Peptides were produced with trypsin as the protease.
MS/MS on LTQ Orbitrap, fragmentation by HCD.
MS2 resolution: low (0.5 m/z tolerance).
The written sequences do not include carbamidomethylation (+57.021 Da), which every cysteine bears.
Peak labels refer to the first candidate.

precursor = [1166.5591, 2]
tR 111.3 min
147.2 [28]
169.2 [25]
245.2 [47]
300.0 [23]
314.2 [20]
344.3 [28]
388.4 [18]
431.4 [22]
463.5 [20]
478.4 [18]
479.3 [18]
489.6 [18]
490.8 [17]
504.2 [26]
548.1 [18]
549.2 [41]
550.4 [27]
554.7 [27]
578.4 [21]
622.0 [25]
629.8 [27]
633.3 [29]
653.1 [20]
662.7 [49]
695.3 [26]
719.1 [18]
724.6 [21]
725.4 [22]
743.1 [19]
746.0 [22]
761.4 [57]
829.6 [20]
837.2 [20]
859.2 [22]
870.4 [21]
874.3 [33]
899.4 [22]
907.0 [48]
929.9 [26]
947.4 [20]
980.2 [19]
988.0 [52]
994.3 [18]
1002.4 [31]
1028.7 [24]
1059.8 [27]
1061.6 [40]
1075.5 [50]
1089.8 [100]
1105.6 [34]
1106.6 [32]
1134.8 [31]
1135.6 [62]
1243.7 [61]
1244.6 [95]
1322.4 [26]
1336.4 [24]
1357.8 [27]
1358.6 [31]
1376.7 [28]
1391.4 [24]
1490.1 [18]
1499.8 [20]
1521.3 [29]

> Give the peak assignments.
y4 549.2, y5 662.7, y6 761.4, y9 1075.5, y11 1243.7, y12 1357.8, b2 245.2, b3 344.3, b5 578.4, b6 725.4, b9 1089.8, a4 463.5, a8 947.4, a9 1061.6

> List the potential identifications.
FPVFSM(+15.99)SYNPAENAVLLCTR, confident, 99%

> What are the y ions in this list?
y4, y5, y6, y9, y11 and y12.

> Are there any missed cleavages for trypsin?
Zero missed sites.

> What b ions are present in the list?
b2, b3, b5, b6 and b9.